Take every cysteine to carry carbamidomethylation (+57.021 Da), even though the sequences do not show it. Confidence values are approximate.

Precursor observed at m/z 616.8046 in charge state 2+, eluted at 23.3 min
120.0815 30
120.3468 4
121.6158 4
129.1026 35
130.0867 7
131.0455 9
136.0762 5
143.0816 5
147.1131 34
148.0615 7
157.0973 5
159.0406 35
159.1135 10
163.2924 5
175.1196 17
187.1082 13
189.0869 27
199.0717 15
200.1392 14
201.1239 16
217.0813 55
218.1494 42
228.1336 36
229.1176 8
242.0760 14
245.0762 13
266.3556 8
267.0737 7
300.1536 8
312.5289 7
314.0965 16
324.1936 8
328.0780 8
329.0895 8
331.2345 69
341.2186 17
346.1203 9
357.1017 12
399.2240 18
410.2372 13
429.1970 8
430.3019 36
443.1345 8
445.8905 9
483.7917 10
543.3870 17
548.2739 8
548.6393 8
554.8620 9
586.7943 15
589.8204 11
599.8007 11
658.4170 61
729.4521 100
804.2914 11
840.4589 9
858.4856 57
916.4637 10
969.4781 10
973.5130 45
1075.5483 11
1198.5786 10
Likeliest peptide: [+43.0058]-DTDEADLVLAK, probability 0.99
Modified residues: carbamylation on the N-terminus
Cleavages seen: 10 of 10
Protein match: Chromobox protein homolog 5 (CBX5, P45973)
Species: Homo sapiens
Neutral mass: 1231.595 Da
Order not shown by the fragments: none
Peak annotations: y1 (147.1131); y2 (218.1494); y3 (331.2345); y4 (430.3019); y5 (543.3870); y6 (658.4170); y7 (729.4521); y8 (858.4856); y9 (973.5130); b1 (159.0406); y1-H2O (129.1026); y1-NH3 (130.0867); y2-H2O (200.1392); y2-NH3 (201.1239); b2-H2O (242.0760); b3-H2O (357.1017); a1 (131.0455); TD-CO internal (189.0869); TD-H2O internal (199.0717); TD internal (217.0813); DL internal (229.1176); DE internal (245.0762); ADL internal (300.1536); ADLV internal (399.2240); EADL internal (429.1970)

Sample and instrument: The analysed material came from Homo sapiens. The sample: run type: fraction series; strain: HEK293; material: cells; fraction: 02. Protein cleavage by trypsin. Acquired with HCD fragmentation.